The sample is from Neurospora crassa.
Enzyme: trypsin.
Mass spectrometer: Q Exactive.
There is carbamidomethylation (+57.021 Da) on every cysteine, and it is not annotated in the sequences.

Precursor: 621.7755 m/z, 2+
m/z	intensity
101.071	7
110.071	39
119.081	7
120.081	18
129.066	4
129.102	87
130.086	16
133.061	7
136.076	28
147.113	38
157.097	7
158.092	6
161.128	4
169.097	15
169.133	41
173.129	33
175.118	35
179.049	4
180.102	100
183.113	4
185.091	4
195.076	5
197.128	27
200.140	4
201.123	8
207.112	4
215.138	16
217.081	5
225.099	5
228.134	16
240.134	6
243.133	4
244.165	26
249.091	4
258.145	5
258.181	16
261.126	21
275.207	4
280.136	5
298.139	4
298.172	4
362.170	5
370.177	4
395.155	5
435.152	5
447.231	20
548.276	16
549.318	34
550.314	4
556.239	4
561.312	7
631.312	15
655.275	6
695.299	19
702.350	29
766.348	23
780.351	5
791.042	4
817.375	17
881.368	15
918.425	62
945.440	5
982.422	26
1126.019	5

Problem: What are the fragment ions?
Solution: {"918.425": "y9-CH4SO+", "175.118": "y1+", "702.350": "y7-CH4SO+", "197.128": "b2-CH4SO+", "982.422": "y9+", "766.348": "y7+", "261.126": "b2+", "447.231": "y4+", "817.375": "y8-CH4SO+", "548.276": "y5+", "631.312": "y6-CH4SO+", "881.368": "y8+", "101.071": "imm Q", "158.092": "y1-NH3+", "362.170": "b3+", "298.172": "b3-CH4SO+"}

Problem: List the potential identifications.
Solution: IM[+15.9949]TDAM[+15.9949]TGQSR, 99%